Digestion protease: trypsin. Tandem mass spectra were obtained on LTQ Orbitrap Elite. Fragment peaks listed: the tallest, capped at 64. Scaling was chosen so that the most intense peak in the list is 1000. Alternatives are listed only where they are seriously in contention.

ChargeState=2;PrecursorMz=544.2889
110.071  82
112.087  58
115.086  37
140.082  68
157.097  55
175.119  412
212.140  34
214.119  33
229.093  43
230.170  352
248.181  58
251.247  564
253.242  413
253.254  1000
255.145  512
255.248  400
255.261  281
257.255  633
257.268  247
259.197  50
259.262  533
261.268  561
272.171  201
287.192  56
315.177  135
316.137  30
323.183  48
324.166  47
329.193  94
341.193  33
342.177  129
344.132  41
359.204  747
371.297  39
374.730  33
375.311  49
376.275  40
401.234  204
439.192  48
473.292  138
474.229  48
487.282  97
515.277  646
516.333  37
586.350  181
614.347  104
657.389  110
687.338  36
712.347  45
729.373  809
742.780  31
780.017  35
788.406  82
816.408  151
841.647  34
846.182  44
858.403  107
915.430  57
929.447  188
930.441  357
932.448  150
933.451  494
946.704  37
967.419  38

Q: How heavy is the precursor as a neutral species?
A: From (m/z − 1.00728) × 2 we get 1086.563 Da.

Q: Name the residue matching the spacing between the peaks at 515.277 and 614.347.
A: Taking the difference yields 99.070, in agreement with valine (V), residue mass 99.068.

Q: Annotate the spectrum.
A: immonium R-NH3 = 112.087, y1 = 175.119, intact tag = 230.170, y2-NH3 = 255.145, a1 = 259.197, y2 = 272.171, b1 = 287.192, y3-H2O = 341.193, y3-NH3 = 342.177, y3 = 359.204, b2 = 401.234, y4 = 474.229, a3 = 487.282, b3 = 515.277, a4 = 586.350, b4 = 614.347, y6 = 687.338, b5-NH3 = 712.347, b5 = 729.373, a6 = 788.406, b6 = 816.408

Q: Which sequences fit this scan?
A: [TMT6plex]-GNNVDSPR
Posterior probability: 99%
Lower-ranked matches: none

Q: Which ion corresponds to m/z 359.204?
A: At m/z 359.204 the ion is y3, which denotes the last 3 residues (SPR), charge 1+.